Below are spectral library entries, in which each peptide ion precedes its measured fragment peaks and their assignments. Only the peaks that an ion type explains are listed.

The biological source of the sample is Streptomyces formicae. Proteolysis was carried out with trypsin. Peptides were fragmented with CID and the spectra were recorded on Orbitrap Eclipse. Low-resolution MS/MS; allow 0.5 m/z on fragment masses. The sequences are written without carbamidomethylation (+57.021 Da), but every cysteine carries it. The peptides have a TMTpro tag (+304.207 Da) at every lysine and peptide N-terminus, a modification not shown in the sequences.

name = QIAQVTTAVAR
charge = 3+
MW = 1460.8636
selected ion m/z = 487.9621
Peak;m/z (Th);height;label
1;175.11;5;y1
2;246.10;7;y2
3;309.69;16;y6^2
4;345.14;26;y3
5;416.27;34;y4
6;422.69;100;b5^2
7;423.36;56;y8^2
8;433.22;13;b1
9;473.27;70;b6^2
10;481.93;17;precursor-H2O^3
11;515.40;20;y10^2
12;517.28;38;y5
13;518.21;10;y5 isotope
14;546.33;32;b2
15;547.27;7;b2 isotope
16;550.31;37;b8-H2O^2
17;608.86;14;b9^2
18;617.40;22;b3
19;618.36;80;y6
20;717.47;34;y7 or a4
21;745.43;28;b4
22;746.47;8;b4 isotope
23;844.59;4;b5
24;845.45;22;y8
25;846.55;8;y8 isotope
Estimated confidence: 0.99

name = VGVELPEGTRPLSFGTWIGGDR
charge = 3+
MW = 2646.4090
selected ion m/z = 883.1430
Peak;m/z (Th);height;label
1;376.31;8;a1
2;387.19;5;y4-NH3
3;404.34;30;b1 or y4
4;461.33;6;b2
5;560.40;16;b3
6;561.30;4;b3 isotope
7;672.18;39;b10^2
8;689.47;55;b4
9;690.46;22;b4 isotope
10;703.29;5;y6
11;786.37;18;y7-H2O
12;802.54;46;b5
13;803.53;20;b5 isotope
14;810.41;53;y15^2
15;923.96;22;y17^2
16;973.02;8;b16^2
17;980.49;100;y18^2
18;1008.45;7;y9
19;1009.56;5;y9 isotope
20;1028.61;39;b7
21;1029.66;19;b7 isotope
22;1044.52;11;y19^2
23;1085.63;11;b8
24;1095.46;10;y10
25;1096.47;5;y10 isotope
26;1122.57;30;y21^2 or b18^2
27;1208.54;15;y11
28;1237.17;43;b21^2
29;1305.71;38;y12
Estimated confidence: 0.99

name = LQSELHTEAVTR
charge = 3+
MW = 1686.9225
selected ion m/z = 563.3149
Peak;m/z (Th);height;label
1;375.21;7;y3
2;398.20;38;y7-H2O^2
3;407.22;43;y7^2
4;418.19;7;b1
5;446.26;21;y4
6;454.76;42;y8-H2O^2
7;463.72;43;y8^2
8;506.79;58;b6^2
9;528.29;23;y9^2 or b2-H2O
10;575.27;33;y5
11;615.35;6;b3-H2O
12;621.95;11;b8^2
13;633.39;11;b3
14;634.39;4;b3 isotope
15;657.29;16;b9^2
16;676.31;100;y6
17;677.25;24;y6 isotope
18;757.41;9;b11^2
19;762.44;88;b4
20;763.34;15;b4 isotope
21;813.42;40;y7
22;814.43;11;y7 isotope
23;875.46;76;b5
24;876.54;20;b5 isotope
Estimated confidence: 0.99

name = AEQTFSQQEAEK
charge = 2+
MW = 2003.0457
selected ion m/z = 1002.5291
Peak;m/z (Th);height;label
1;376.21;9;b1
2;451.34;23;y1
3;505.27;15;b2
4;580.41;15;y2
5;633.23;19;b3
6;651.40;22;y3
7;652.41;3;y3 isotope
8;716.39;2;b4-H2O
9;734.41;11;b4
10;780.36;18;y4
11;853.41;3;a5
12;863.41;6;b5-H2O
13;881.43;100;b5
14;882.26;6;b5 isotope
15;891.46;6;y5-NH3
16;908.60;20;y5
17;968.49;13;b6
18;969.46;4;b6 isotope
19;993.57;6;precursor-H2O^2
20;1019.45;4;y6-NH3
21;1068.50;2;a7
22;1078.49;5;b7-H2O
23;1096.54;15;b7
24;1097.62;3;b7 isotope
25;1105.62;2;y7-H2O
26;1123.54;33;y7
27;1124.42;8;y7 isotope
28;1224.54;25;b8
29;1252.59;2;y8-H2O
30;1270.60;25;y8
31;1353.63;36;b9
32;1371.53;14;y9
33;1424.61;21;b10
34;1482.79;9;y10-NH3
35;1499.75;11;y10
36;1536.66;4;b11-NH3
37;1553.68;30;b11
38;1554.51;5;b11 isotope
39;1628.80;20;y11
40;1629.66;3;y11 isotope
Estimated confidence: 0.99

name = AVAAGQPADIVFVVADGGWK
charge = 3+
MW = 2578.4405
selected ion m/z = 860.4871
Peak;m/z (Th);height;label
1;451.34;100;y1
2;452.22;17;y1 isotope
3;599.87;26;b10^2
4;637.46;68;y2
5;638.42;24;y2 isotope
6;649.37;45;b11^2
7;694.48;45;y3
8;695.40;20;y3 isotope
9;722.85;47;b12^2
10;751.41;55;y4
11;752.38;23;y4 isotope
12;772.40;67;b13^2
13;802.50;37;b6
14;821.94;56;b14^2
15;848.44;13;y5-H2O or b15-H2O^2
16;866.48;15;y5
17;919.49;9;y6-H2O
18;937.49;34;y6
19;943.54;10;b17^2
20;944.58;19;y15-H2O^2
21;972.52;75;b18^2
22;1036.56;12;y7
23;1037.67;7;y7 isotope
24;1065.56;47;b19^2
25;1085.54;11;b9
26;1198.66;8;b10
27;1282.68;7;y9
28;1297.63;16;b11
29;1298.73;14;b11 isotope
Estimated confidence: 0.99